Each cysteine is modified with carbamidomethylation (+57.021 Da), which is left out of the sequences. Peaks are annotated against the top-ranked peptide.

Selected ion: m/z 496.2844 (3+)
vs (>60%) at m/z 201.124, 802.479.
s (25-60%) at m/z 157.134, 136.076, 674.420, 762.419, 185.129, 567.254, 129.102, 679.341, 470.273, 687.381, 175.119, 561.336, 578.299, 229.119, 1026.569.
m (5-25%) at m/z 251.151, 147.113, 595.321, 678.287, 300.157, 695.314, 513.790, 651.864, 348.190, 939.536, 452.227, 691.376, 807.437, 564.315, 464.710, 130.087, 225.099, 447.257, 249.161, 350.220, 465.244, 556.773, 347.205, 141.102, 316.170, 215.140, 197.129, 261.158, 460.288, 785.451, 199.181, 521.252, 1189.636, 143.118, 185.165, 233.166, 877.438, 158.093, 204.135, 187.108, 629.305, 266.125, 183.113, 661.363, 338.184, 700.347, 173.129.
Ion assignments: 175.119 y1 +R, 347.205 y3 +TA, 460.288 y4 +I, 561.336 y5 +T, 674.420 y6 +L, 802.479 y7 +Q, 939.536 y8 +H, 470.273 y8^2, 1026.569 y9 +S, 513.790 y9^2, 1189.636 y10 +Y, 595.321 y10^2, 651.864 y11^2 +L, 687.381 y12^2 +A, 185.129 b2 +IA, 158.093 y1-NH3, 785.451 y7-NH3, 157.134 a2, 197.129 LT-H2O internal, 215.140 LT internal, 225.099 SH internal, 266.125 HQ internal, 348.190 ALY internal, 136.076 immonium Y
Proposed peptides: {"IALYSHQLTITAR": "confident"}
Modifications: none
Theoretical neutral mass: 1485.8304 Da
Precursor error: +0.7 ppm
Share of listed intensity explained: 45%
Cleavages seen: 11 of 12
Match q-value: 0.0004
Neutral mass: 1485.831 Da
Order taken from the database: T11-A12

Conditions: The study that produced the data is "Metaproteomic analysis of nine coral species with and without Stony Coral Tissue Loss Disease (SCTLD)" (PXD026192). Experimental condition: organism: Meandrina meandrites; material: coral nubbin (tissue with skeleton). The peptides result from digestion with trypsin. The instrument in this experiment was Orbitrap Fusion Lumos.